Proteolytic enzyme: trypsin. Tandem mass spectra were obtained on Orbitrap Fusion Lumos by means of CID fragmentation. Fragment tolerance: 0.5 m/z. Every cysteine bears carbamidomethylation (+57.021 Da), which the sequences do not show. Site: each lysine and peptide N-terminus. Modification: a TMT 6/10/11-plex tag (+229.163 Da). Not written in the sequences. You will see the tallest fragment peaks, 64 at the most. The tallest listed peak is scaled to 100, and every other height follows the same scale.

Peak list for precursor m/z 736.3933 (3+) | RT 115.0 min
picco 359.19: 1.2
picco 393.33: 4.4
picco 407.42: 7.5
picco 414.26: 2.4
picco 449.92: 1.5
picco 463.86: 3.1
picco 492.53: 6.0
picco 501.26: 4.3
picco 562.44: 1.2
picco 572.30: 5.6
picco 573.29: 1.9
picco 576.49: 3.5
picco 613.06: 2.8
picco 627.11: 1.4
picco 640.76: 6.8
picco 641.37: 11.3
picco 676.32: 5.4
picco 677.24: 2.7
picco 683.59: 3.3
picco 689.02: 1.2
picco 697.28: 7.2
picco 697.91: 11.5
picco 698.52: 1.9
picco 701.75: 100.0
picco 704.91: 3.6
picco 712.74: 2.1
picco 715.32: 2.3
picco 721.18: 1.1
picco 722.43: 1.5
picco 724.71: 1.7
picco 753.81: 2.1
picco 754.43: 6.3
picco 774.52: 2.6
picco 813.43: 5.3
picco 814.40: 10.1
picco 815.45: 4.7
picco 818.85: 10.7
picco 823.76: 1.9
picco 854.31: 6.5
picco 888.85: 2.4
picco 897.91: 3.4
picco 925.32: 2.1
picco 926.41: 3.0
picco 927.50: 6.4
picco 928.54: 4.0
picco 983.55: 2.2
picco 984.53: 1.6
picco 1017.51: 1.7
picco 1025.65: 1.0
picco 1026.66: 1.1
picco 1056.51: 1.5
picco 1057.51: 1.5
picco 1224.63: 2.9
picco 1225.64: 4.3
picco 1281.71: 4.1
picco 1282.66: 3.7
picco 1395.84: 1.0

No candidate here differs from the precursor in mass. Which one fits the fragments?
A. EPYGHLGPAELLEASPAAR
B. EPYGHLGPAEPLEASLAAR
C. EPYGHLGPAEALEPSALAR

Select A (EPYGHLGPAELLEASPAAR). Matches (b and y ions) = 29 for A, 20 for B and 19 for C.

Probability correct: 0.99
Peak identities: b1 (359.19) | y4 (414.26) | b6²⁺ (463.86) | y5 (501.26) | y6 (572.30) | y6 iso1 (573.29) | b9²⁺ (576.49) | y12²⁺ (613.06) | b10²⁺ (640.76) | y13²⁺ (641.37) | b4 (676.32) | b4 iso1 (677.24) | b11²⁺ (697.28) | b12²⁺ (753.81) | b5 (813.43) | y8 (814.40) | y8 iso1 (815.45) | b13²⁺ (818.85) | b6 (926.41) | y9 (927.50) | y9 iso1 (928.54) | b7 (983.55) | b7 iso1 (984.53) | y10 (1056.51) | y12 (1224.63) | y13 (1281.71) | y13 iso1 (1282.66)